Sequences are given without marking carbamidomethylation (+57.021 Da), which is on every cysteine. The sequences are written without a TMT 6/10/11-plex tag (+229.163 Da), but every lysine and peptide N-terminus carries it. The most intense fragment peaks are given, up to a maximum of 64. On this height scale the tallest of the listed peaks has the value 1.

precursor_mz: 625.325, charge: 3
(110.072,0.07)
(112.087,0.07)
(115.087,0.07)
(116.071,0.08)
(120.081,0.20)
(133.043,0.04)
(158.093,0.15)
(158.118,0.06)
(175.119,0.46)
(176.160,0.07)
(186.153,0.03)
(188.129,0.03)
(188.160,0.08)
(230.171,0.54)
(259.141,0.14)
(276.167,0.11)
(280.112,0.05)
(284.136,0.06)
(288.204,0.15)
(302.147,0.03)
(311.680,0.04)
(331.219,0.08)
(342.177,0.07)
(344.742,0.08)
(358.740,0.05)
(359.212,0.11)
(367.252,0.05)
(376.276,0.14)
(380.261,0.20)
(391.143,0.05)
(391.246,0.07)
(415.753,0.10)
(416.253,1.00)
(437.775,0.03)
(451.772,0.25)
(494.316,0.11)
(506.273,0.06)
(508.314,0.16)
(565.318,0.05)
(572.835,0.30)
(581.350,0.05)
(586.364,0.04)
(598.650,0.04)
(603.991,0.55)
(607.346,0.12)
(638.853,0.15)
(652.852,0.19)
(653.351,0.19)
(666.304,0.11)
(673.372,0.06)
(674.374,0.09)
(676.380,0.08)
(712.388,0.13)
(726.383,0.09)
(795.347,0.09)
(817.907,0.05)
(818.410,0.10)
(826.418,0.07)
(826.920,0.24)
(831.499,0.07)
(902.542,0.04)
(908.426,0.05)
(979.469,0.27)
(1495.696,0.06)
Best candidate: EKDAIECFM[+15.9949]TR
Probability correct: 99%
PTMs: oxidation on M9
Molecular formula: C74[13C]8H134N18[15N]2O25S2
Intensity explained: 64%
Bonds covered: 10 of 10
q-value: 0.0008
Organism: Mus musculus
Measured neutral mass: 1872.953 Da
Order not fixed by the main ion series: none
Assignments: 416.253 b3²⁺, 603.991 precursor-CH4SO³⁺, 230.171 cleaved tag, 175.119 y1, 572.835 b6²⁺, 979.469 y8-CH4SO, 451.772 b4²⁺, 120.081 immonium F, 653.351 b7²⁺ isotope, 652.852 b7²⁺, 508.314 b5²⁺, 158.093 y1-NH3, 259.141 y2-NH3, 359.212 b1, 666.304 y5-CH4SO, 276.167 y2, 795.347 y6-CH4SO, 726.383 b8²⁺, 331.219 a1, 112.087 immonium R-NH3, 831.499 b3, 506.273 y4-CH4SO, 908.426 y7-CH4SO, 358.740 b2²⁺, 133.043 immonium C(cam), 902.542 b4

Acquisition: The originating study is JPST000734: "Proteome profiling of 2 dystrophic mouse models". Species sampled: Mus musculus. Muscle cryosections lysed in SDS, filter-aided digestion with trypsin, TMT10plex labelling, IPG-IEF pH 3.7-4.9 peptide fractionation; nanoLC C18 with DMSO/formic acid gradient, Q Exactive data-dependent top-5 HCD. Conditions of this sample: strain: C57BL/6 background; material: tibialis anterior muscle; health: mixed: healthy and Duchenne muscular dystrophy models; time: 80 weeks of age; multiplexed genotypes: wild type, mdx, mdx52 (3 mice each); fraction: IEF fraction 59. The enzyme used for digestion was trypsin. Note that the data were acquired on Q Exactive with HCD fragmentation.